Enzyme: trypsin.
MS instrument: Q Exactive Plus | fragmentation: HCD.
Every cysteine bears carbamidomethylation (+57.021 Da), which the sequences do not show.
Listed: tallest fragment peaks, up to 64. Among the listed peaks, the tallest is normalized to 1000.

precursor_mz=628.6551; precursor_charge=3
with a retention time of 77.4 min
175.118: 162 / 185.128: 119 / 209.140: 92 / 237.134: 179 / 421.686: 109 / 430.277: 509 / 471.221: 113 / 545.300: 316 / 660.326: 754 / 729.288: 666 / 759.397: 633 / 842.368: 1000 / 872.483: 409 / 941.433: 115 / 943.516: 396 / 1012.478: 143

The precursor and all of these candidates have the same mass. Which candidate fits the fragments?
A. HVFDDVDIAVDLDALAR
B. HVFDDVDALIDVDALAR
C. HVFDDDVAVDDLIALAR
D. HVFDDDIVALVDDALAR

Answer: D
Match counts for b and y ions: 9 for A, 7 for B, 4 for C and 14 for D.

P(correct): 99%
Fragment annotation: 175.12 y(1); 430.28 y(4); 545.30 y(5); 660.33 y(6); 759.40 y(7); 872.48 y(8); 943.52 y(9); 237.13 b(2); 729.29 b(6); 842.37 b(7); 421.69 b(7)++; 941.43 b(8); 471.22 b(8)++; 1012.48 b(9); 209.14 a(2); 185.13 int. AL